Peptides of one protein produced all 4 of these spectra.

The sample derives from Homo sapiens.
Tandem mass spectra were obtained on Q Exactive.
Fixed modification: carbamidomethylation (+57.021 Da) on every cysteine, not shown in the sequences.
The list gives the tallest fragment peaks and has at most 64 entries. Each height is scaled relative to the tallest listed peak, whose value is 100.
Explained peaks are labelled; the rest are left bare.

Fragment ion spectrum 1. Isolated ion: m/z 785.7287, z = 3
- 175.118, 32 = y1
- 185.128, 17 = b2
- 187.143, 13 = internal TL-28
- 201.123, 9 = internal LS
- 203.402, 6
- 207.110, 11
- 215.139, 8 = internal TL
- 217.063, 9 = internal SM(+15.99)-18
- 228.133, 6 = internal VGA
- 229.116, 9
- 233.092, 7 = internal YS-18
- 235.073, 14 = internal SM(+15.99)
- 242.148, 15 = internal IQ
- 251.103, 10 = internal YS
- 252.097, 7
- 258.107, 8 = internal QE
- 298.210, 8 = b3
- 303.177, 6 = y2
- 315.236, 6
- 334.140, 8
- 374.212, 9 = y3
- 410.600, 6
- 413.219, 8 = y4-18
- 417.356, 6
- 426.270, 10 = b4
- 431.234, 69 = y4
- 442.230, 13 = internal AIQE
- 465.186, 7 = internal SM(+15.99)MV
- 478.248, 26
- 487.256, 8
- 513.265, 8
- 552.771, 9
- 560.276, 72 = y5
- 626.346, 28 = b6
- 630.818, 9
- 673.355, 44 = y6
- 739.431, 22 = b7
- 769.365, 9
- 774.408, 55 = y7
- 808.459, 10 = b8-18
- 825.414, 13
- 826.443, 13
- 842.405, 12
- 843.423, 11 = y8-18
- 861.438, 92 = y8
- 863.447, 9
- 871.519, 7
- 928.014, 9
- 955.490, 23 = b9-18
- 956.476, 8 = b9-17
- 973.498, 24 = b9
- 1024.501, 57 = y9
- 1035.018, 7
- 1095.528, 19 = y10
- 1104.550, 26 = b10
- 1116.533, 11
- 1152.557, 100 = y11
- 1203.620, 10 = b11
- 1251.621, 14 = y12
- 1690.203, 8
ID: LAIQEALSM(+15.99)MVGAYSTLEGAQR, probability 0.98

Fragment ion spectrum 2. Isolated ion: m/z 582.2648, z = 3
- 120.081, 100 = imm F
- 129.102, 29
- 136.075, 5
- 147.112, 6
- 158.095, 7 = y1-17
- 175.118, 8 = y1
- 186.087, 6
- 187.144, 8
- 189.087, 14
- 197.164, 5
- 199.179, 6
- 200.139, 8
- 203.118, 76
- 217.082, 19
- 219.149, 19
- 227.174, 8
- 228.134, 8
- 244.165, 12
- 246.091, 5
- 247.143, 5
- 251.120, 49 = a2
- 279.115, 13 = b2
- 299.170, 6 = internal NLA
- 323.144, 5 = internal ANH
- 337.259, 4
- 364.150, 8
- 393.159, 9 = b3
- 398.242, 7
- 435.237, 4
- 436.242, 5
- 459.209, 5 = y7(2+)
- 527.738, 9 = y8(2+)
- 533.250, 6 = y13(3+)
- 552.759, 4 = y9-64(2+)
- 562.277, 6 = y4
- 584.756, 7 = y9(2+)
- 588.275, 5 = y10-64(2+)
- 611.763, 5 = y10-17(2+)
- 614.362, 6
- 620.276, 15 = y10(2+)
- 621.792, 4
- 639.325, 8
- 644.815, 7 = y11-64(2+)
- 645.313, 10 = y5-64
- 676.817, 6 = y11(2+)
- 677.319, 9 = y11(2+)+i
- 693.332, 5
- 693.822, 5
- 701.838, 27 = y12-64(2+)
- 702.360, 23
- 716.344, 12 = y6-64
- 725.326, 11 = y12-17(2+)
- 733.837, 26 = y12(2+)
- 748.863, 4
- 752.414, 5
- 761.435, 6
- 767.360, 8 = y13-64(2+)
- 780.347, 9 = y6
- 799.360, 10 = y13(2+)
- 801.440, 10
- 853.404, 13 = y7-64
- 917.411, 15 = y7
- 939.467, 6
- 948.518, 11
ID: FMNLANHHAM(+15.99)WNSR, probability 0.99

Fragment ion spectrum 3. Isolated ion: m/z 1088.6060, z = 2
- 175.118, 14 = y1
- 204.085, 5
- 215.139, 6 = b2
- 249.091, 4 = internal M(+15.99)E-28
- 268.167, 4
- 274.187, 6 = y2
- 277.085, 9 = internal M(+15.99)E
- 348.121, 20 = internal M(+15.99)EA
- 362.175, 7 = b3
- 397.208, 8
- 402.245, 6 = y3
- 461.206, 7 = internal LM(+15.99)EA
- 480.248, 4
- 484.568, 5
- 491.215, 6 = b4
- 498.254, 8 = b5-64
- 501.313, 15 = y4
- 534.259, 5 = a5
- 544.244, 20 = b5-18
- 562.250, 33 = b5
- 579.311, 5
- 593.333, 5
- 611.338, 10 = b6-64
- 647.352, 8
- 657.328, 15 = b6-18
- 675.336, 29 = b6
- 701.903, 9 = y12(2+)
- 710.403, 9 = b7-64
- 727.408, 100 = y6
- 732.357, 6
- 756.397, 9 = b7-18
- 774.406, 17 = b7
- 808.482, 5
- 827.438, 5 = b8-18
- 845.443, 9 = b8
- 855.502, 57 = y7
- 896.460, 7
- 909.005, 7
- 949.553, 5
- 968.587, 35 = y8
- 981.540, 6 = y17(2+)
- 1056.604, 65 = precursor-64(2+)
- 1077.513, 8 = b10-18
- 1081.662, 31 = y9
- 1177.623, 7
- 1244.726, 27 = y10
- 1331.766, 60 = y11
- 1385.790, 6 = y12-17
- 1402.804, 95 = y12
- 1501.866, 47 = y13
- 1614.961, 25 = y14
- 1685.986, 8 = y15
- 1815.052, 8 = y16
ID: TLM(+15.99)EALVASYLIKPEVQVR, probability 0.99

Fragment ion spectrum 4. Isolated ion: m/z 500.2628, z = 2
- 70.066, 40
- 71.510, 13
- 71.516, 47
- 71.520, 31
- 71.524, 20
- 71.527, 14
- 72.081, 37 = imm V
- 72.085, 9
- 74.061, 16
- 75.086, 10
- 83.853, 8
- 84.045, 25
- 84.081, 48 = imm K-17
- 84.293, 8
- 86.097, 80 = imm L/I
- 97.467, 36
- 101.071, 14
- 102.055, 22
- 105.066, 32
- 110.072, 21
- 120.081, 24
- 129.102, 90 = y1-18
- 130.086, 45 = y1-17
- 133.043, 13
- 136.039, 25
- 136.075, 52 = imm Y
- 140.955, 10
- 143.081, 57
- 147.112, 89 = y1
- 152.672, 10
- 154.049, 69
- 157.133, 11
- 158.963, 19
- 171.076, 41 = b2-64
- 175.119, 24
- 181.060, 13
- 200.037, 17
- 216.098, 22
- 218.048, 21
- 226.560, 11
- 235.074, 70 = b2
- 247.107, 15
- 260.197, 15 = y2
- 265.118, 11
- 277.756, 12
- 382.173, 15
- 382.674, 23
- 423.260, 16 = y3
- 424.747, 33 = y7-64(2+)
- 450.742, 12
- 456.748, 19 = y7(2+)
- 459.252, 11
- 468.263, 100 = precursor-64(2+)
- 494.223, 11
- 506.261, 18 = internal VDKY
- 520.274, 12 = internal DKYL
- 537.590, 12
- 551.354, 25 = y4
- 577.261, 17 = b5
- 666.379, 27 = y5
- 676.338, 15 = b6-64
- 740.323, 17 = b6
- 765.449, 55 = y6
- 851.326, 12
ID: SM(+15.99)VDKYLK, probability 0.99

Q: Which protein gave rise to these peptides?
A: Proteasome adapter and scaffold protein ECM29 (ECPAS, Q5VYK3).